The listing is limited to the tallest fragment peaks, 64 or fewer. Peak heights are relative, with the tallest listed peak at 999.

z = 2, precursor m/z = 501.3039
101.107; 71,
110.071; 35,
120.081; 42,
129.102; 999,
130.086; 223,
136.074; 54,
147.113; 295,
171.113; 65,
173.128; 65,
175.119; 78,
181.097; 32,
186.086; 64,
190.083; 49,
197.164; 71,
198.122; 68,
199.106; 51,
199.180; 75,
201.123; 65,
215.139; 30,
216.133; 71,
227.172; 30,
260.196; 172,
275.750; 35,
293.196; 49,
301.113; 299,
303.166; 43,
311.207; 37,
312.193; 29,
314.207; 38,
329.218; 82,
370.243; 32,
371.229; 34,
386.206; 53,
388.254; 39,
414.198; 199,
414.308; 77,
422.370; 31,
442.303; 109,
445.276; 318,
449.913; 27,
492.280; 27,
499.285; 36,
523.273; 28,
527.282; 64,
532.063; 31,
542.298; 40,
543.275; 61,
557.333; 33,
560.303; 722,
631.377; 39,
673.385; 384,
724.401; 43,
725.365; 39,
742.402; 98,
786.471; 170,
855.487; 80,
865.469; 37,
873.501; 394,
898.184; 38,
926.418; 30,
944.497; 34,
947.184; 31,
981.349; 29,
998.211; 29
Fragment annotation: 147.113 -> y1; 260.196 -> y2; 388.254 -> y3; 445.276 -> y4; 560.303 -> y5; 673.385 -> y6; 786.471 -> y7; 873.501 -> y8; 216.133 -> b2; 329.218 -> b3; 442.303 -> b4; 557.333 -> b5; 742.402 -> b7; 855.487 -> b8; 129.102 -> y1-H2O; 130.086 -> y1-NH3; 370.243 -> y3-H2O; 371.229 -> y3-NH3; 543.275 -> y5-NH3; 198.122 -> b2-H2O; 199.106 -> b2-NH3; 311.207 -> b3-H2O; 312.193 -> b3-NH3; 724.401 -> b7-H2O; 101.107 -> a1; 414.308 -> a4; 173.128 -> int SL-CO; 186.086 -> int GQ; 201.123 -> int SL; 301.113 -> int N[+0.9840]GQ; 314.207 -> int SLI; 414.198 -> int IN[+0.9840]GQ
Likeliest peptide: KSLIN[+0.9840]GQIK
Conf.: 99%
Formula: C44H80N12O14 | Theoretical neutral mass: 1000.5917 Da | Cleavages seen: 8 of 8 | Source protein: Transcobalamin-1 (TCN1, P20061)

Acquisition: The sample is from Homo sapiens. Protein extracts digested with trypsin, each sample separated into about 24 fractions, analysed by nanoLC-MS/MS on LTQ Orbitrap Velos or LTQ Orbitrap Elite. enzyme=trypsin. The peptide ions were fragmented by HCD.